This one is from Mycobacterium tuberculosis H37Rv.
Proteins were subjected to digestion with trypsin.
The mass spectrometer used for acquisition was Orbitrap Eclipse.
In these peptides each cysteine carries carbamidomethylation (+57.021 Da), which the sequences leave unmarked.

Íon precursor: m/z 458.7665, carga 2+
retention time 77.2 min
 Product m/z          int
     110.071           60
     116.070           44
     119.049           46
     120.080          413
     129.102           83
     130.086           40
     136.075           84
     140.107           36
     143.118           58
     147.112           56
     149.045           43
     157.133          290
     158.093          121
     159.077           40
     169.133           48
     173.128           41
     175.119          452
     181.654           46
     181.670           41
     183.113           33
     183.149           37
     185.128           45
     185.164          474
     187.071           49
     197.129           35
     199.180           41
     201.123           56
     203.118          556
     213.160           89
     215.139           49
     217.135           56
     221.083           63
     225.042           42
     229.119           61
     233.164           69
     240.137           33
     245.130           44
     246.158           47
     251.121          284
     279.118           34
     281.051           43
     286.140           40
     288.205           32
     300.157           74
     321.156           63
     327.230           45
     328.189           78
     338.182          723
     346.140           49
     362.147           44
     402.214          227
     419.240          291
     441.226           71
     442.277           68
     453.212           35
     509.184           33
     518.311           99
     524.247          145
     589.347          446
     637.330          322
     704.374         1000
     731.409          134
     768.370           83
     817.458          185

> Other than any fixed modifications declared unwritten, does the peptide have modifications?
No, there is none to report.

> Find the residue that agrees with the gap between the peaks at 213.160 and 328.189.
Gap: 115.029 | Match: aspartate (D) | Residue mass: 115.027

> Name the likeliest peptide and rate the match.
{"VLDAVPFR": "firm"}

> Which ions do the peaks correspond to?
{"704.374": "y6", "185.164": "a2", "175.119": "y1", "589.347": "y5", "120.080": "imm. F", "419.240": "y3", "402.214": "y3-17", "817.458": "y7", "158.093": "y1-17", "518.311": "y4", "213.160": "b2", "328.189": "b3", "300.157": "internal-LDA", "229.119": "internal-LD", "201.123": "internal-LD-28", "217.135": "internal-PF-28", "187.071": "internal-DA", "169.133": "internal-VP-28", "245.130": "internal-PF", "159.077": "internal-DA-28", "286.140": "internal-DAV", "197.129": "internal-VP"}
Looks chimeric with: FMLADYR (2+), giving b2 279.118, y2 338.182, y3 453.212, y4 524.247, y5 637.330, y6 768.370